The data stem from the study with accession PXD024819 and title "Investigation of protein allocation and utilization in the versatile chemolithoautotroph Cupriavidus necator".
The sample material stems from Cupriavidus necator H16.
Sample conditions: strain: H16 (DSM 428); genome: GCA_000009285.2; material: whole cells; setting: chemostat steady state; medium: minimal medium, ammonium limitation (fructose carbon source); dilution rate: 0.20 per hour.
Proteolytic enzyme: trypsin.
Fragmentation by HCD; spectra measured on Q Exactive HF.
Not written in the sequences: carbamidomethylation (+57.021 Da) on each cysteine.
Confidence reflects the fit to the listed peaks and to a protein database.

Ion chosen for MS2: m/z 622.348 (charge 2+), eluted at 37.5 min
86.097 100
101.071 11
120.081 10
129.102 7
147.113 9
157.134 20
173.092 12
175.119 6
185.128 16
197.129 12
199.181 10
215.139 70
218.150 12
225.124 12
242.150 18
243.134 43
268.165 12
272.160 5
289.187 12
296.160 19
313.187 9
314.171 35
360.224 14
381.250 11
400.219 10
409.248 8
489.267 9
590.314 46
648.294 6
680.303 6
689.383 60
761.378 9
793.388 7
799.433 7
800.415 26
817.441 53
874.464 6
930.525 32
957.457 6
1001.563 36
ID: ELALQVTEAAAK
Chance of being right: 0.99
Elemental formula: C54H94N14O19 | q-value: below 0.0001
Assigned peaks:
- y1, 147.113
- y2, 218.150
- y3, 289.187
- y4, 360.224
- y5, 489.267
- y6, 590.314
- y7, 689.383
- y8, 817.441
- y9, 930.525
- y10, 1001.563
- b2, 243.134
- b3, 314.171
- y1-H2O, 129.102
- y3-NH3, 272.160
- y8-H2O, 799.433
- y8-NH3, 800.415
- y8-H2O²⁺, 400.219
- b2-H2O, 225.124
- b3-H2O, 296.160
- b4-H2O, 409.248
- a2, 215.139
- LA-CO internal, 157.134
- LA internal, 185.128
- LQ internal, 242.150
- ALQ internal, 313.187
- imm. L/I, 86.097
- imm. Q, 101.071